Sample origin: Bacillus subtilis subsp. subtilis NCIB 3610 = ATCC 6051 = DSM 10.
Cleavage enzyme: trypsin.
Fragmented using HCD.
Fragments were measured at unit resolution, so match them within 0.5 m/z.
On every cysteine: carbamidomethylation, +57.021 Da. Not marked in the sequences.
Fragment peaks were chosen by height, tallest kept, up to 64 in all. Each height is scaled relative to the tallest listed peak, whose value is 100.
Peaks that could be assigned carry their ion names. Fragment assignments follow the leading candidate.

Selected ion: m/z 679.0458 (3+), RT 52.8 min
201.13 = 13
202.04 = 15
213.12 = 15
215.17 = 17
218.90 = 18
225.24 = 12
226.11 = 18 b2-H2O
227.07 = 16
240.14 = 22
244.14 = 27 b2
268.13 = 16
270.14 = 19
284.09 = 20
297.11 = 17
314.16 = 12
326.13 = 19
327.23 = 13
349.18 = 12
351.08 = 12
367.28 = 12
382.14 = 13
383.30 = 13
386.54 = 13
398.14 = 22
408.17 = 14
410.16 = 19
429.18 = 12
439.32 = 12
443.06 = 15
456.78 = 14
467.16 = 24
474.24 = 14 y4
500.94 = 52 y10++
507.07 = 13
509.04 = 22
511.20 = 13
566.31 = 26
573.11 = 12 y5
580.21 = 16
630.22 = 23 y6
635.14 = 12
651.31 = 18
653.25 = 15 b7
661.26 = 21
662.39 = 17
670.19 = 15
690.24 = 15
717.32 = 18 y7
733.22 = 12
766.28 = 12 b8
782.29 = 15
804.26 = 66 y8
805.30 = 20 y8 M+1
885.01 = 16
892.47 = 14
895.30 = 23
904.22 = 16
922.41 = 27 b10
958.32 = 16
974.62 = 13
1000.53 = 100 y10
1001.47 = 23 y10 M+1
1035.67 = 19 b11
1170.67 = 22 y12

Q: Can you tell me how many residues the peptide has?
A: A total of 21 residues.

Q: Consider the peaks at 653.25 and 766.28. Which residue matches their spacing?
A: Here the gap is 113.03, a match for leucine or isoleucine (L/I) with its residue mass of 113.08.

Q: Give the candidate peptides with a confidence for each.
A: ENLPAGAIVGLPVSSGVIEGR (0.99)

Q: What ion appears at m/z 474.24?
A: The signal at m/z 474.24 corresponds to y4, namely the last 4 residues (IEGR), charge 1+.

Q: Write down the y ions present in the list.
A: y4, y5, y6, y7, y8, y10 and y12.